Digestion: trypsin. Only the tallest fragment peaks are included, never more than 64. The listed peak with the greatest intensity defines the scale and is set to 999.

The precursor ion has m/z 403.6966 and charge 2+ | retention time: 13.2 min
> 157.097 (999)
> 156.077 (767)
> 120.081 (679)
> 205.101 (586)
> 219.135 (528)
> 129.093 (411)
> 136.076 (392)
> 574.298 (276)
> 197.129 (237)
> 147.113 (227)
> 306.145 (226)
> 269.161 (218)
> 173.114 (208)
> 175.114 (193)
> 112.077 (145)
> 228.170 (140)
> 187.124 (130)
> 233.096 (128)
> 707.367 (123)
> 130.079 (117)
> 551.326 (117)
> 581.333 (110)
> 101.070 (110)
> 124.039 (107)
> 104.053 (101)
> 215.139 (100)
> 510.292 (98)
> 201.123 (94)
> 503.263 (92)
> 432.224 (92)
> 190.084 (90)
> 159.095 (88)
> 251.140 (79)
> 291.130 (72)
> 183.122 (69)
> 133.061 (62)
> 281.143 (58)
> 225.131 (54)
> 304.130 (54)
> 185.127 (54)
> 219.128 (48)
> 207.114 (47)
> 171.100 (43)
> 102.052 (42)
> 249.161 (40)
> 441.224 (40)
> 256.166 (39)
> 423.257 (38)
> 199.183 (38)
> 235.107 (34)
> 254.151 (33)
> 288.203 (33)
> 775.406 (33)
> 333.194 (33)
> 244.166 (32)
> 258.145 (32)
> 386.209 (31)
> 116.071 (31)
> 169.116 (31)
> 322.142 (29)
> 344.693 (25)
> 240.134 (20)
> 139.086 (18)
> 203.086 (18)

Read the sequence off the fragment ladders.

The precursor ion at m/z 403.6966 carries charge 2+, so its neutral mass is 805.379 Da.

Reading the y ions from the C-terminus, with water plus a proton (19.018) as the start:
y1 156.077: +137.059 = H
y2 269.161: +113.084 = L/I
y3 432.224: +163.063 = Y
y4 503.263: +71.039 = A
y5 574.298: +71.035 = A
Last y ion to MH+: 232.09 = perhaps M + T (order unknown)

b fragments, read from the N-terminus, starting with one proton (1.007):
b2 233.096: +232.089 = perhaps M + T (order unknown)
b3 304.130: +71.034 = A

That gives [gap 232.089]AAYLH; these steps do not settle the rest. Mass does not tell L from I, so L stands for either.

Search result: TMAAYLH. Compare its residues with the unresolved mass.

232.089 Da is TM, whose residues add up to 232.088.
Peptide mass: 805.379 Da (calculated).

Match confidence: 0.95
Ions assigned: imm M 104.05, imm Y 136.08, y1+ 156.08, a2+ 205.10, b2+ 233.10, y2+ 269.16, b3+ 304.13, int. AAY 306.15, y3+ 432.22, y4+ 503.26, y5+ 574.30